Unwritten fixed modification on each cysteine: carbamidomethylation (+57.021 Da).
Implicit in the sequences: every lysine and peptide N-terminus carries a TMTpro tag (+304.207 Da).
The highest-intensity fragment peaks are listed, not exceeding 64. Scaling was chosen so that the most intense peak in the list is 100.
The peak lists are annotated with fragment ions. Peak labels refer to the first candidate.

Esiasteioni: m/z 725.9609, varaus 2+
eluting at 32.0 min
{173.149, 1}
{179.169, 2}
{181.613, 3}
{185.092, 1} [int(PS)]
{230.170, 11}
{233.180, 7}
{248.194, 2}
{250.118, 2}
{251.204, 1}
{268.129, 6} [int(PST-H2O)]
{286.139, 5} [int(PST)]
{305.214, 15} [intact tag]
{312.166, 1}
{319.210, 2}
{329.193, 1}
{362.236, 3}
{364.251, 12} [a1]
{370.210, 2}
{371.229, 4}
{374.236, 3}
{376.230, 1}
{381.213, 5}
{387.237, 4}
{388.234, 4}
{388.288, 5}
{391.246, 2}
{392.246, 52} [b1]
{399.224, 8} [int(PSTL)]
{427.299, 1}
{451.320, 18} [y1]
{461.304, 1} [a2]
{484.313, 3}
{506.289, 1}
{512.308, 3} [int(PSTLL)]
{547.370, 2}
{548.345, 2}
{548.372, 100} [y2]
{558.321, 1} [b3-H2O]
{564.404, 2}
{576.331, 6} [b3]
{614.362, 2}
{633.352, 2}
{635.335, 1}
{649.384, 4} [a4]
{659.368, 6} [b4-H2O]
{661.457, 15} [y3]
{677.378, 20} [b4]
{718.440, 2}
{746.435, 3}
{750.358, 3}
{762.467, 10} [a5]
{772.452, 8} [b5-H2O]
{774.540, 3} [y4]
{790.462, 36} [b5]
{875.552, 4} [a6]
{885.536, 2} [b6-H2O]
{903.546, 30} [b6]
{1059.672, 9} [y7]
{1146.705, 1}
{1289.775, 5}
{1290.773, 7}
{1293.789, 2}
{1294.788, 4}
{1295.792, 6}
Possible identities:
1. SPSTLLPK (very high, 99%)
Mods: only the fixed ones | Elemental formula: C54[13C]14H117N11[15N]4O18 | Error: +1.4 ppm | Matched intensity: 77% | Bonds covered: 6 of 7 | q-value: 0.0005 | From protein: Microtubule-associated protein 4 (MAP4, P27816) | Protein positions: 825-832 | Precursor neutral mass: 1449.907 Da | Residues whose order the peaks leave open: P2-S3

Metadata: Sample origin: Homo sapiens. Experimental condition: material: Merkel cell carcinoma cells. The proteins underwent trypsin digestion. The instrument in this experiment was Orbitrap Eclipse; ions were fragmented by HCD.